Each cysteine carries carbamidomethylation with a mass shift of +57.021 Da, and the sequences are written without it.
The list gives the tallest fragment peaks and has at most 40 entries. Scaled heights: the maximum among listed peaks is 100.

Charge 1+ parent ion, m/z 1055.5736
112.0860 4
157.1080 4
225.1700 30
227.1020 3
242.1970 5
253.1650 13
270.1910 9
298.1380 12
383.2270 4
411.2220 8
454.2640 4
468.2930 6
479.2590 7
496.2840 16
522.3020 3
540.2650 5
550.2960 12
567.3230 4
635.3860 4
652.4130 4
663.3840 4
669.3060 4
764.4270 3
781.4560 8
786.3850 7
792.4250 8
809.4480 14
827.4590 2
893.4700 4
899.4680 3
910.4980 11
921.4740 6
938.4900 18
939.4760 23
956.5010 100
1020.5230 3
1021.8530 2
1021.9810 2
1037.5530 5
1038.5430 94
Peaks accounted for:
immonium R-NH3	112.0860
int PE	227.1020
a2	242.1970
b2	270.1910
int PEA	298.1380
int LPEA	411.2220
a4	468.2930
b4-NH3	479.2590
b4	496.2840
int PEAIE	540.2650
b5-NH3	550.2960
b5	567.3230
b6-NH3	663.3840
int PEAIEE	669.3060
a7	781.4560
y7	786.3850
b7-NH3	792.4250
b7	809.4480
y8	899.4680
a8	910.4980
b8	938.4900
prec-H2O	1037.5530
prec-NH3	1038.5430
Possible identities:
  RLPEAIEEV (secure, 99%)
Modified residues: none | Molecular formula: C46H78N12O16 | Calculated monoisotopic mass: 1054.5659 Da | Error: +0.4 ppm | Cleavages seen: 6 of 8 | Source protein: Glyoxylate reductase/hydroxypyruvate reductase (GRHPR, Q9UBQ7) | Residues whose order the peaks leave open: P3-E4, I6-E7

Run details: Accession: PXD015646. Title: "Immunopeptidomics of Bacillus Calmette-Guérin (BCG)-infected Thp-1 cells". The peptides were measured without protease digestion. Spectra from Orbitrap Fusion Lumos.